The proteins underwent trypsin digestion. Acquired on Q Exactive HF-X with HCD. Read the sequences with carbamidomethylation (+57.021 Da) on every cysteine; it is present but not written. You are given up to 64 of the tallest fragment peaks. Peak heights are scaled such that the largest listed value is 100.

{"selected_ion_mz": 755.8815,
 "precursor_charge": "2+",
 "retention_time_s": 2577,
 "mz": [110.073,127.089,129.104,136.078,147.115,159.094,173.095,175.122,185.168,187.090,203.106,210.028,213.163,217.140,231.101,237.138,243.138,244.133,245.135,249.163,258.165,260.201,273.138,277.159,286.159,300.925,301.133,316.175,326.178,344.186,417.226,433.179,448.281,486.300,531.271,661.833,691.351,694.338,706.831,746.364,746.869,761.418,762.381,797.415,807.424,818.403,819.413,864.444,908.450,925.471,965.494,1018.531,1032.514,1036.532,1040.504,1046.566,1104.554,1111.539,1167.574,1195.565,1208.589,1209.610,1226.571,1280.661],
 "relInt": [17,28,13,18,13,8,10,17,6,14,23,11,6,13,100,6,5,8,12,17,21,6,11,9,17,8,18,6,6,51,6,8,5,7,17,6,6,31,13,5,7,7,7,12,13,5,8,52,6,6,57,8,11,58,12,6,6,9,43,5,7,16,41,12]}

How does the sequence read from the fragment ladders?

The neutral mass of the precursor (m/z 755.8815, 2+) is 1509.748 Da.

We read the y series from the C-terminus, starting from water plus a proton (19.018):
y1 175.122: +156.104 = R
y3 417.226: +242.104 = a gap consistent with N + Q
y4 531.271: +114.045 = N
y5 694.338: +163.067 = Y
y6 807.424: +113.086 = L/I
y7 864.444: +57.020 = G
y8 965.494: +101.050 = T
y9 1036.532: +71.038 = A
y10 1167.574: +131.042 = M
y11 1280.661: +113.087 = L/I
Going from the last y ion to the whole peptide (MH+): 230.09 = a gap consistent with E + T, or M + V

b series, N-terminal end first, starting from the mass of a proton (1.007):
b2 231.101: +230.094 = a gap consistent with E + T, or M + V
b3 344.186: +113.085 = L/I

These singly charged ions give only part of the sequence: [230.094]LMATGLYN[242.104]R. Leu and Ile weigh the same, so both are written L.

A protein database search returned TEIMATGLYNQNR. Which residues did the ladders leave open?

230.094 = TE (calculated 230.090)
242.104 = QN (calculated 242.102)
Total: 1509.725 Da calculated, 1509.748 Da from the precursor.

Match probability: 99%
Peak assignments: 136.078 (immonium Y) | 173.095 (int AT) | 175.122 (y1) | 203.106 (a2) | 217.140 (int IM-CO) | 231.101 (b2) | 243.138 (int EI) | 245.135 (int IM) | 249.163 (int LY-CO) | 277.159 (int LY) | 316.175 (int IMA) | 326.178 (b3-H2O) | 344.186 (b3) | 417.226 (y3) | 531.271 (y4) | 694.338 (y5) | 746.869 (parent-H2O 2+) | 807.424 (y6) | 864.444 (y7) | 965.494 (y8) | 1036.532 (y9) | 1167.574 (y10) | 1280.661 (y11)